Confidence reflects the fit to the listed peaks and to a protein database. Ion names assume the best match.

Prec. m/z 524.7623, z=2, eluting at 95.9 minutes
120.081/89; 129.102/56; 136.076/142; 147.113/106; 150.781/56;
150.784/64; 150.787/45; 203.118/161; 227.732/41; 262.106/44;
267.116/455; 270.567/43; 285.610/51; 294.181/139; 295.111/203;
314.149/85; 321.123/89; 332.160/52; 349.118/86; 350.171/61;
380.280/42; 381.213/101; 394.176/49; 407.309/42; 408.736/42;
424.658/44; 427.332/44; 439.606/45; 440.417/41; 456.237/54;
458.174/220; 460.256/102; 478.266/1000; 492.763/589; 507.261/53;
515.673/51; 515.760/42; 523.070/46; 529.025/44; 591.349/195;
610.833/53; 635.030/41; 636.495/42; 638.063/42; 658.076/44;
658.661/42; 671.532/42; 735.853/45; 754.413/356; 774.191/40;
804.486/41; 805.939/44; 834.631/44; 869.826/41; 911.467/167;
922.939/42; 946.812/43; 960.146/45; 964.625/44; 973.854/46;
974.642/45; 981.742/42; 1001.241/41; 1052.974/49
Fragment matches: 147.113 y1 +K; 294.181 y2 +F; 381.213 y3 +S; 478.266 y4 +P; 591.349 y5 +I; 754.413 y6 +Y; 295.111 b2 +M[Oxidation]F; 458.174 b3 +Y; 129.102 y1-H2O; 460.256 y4-H2O; 394.176 b3-CH4SO; 507.261 b4-CH4SO; 267.116 a2; 492.763 p-CH4SO 2+; 515.760 p-H2O 2+; 314.149 int. PSF-H2O; 332.160 int. PSF; 120.081 imm. F; 136.076 imm. Y
Best match: M[Oxidation]FYIPSFK
Est. probability: 0.99
Calculated mass: 1047.5099 Da | Protein match: Glycine--tRNA ligase (CHLRE_05g233800v5, A0A2K3DRT1) | Organism: Chlamydomonas reinhardtii | Precursor neutral mass: 1047.510 Da

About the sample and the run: The sample was sourced from Chlamydomonas reinhardtii. Soluble secretome of mating Chlamydomonas reinhardtii gametes (plus and minus mixed) was analysed to find proteases and cleaved extracellular matrix proteins such as pherophorins. Proteins were fractionated by SDS-PAGE gel slices and identified by LC-MS/MS. Runs are replicate secretome preparations without a comparison between conditions. Conditions of this sample: material: soluble secretome of mating gametes; extract: SDS-PAGE gel slice, tryptic digest. The digestion used trypsin. The instrument used was Orbitrap Fusion.